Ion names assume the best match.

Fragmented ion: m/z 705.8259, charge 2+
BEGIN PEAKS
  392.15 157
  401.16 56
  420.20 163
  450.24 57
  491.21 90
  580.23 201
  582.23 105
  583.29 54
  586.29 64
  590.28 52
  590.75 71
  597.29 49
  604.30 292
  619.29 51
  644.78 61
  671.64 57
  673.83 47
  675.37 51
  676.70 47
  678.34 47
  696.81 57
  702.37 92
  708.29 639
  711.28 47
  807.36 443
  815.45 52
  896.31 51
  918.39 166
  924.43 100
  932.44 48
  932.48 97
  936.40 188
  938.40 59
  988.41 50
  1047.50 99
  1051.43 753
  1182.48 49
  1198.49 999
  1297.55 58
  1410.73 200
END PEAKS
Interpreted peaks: 420.20 is y4, 580.23 is y5, 708.29 is y6, 807.36 is y7, 936.40 is y8, 1051.43 is y9, 1198.49 is y10, 604.30 is b5, 918.39 is y8-H2O, 586.29 is b5-H2O, 696.81 is prec-H2O++, 392.15 is internal FDE, 491.21 is internal VFDE
Top candidate: LVFDEVQC[Carbamidomethyl]GMGR (confidence 99%)
Modifications: carbamidomethylation on C8
Molecular formula: C59H95N17O19S2
Theoretical neutral mass: 1409.6432 Da
Matched intensity: 70%
Organism: Escherichia coli
Measured neutral mass: 1409.637 Da
Termini: one end was not made by the enzyme
Order not shown by the fragments: L1-V2, G9-R12

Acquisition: The study covers Saccharomyces cerevisiae and Escherichia coli str. K-12 substr. W3110. Sample details: extract: newly synthesised protein eluate (amino acid-blocked streptavidin beads). The protease used was trypsin. Instrument: Bruker Daltonics timsTOF series.